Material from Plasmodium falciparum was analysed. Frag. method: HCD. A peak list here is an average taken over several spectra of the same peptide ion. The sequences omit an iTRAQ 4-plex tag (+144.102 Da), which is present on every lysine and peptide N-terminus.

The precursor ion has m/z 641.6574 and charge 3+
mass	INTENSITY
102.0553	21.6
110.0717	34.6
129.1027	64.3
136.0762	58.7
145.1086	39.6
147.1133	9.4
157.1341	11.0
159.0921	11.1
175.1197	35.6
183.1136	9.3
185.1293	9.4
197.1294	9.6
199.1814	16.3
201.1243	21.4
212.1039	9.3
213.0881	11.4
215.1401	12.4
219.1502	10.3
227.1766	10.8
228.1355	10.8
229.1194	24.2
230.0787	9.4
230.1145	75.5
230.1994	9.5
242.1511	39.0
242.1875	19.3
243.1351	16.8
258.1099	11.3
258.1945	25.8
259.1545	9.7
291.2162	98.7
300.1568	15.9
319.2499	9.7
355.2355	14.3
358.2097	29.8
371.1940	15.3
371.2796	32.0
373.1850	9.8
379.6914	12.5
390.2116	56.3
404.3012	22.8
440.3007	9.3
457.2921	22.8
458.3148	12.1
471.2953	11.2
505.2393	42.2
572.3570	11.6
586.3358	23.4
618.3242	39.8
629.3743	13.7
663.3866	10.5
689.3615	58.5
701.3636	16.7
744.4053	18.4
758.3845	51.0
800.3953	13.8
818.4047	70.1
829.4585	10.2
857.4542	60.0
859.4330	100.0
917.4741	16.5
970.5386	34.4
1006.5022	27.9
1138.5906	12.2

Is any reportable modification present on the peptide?
None to report.

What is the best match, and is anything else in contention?
IISNGDDFVEALDNTR
Estimated confidence: 99%

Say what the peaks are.
y1	175.12
y3	390.21
y4	505.24
y5	618.32
y6	689.36
y7	818.40
y8	917.47
b1	258.19
b2	371.28
b3	458.31
b4	572.36
b5	629.37
b6	744.41
b7	859.43
b8	1006.50
y3-NH3	373.19
y7-H2O	800.40
b3-H2O	440.30
a1	230.20
VEA internal	300.16
imm(E)	102.06
cleaved tag	145.11

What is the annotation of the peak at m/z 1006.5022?
m/z 1006.5022 is assigned as b8, that is, the first 8 residues (IISNGDDF), charge 1+.

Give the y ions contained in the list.
y1, y3, y4, y5, y6, y7 and y8.

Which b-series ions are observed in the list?
b1, b2, b3, b4, b5, b6, b7 and b8.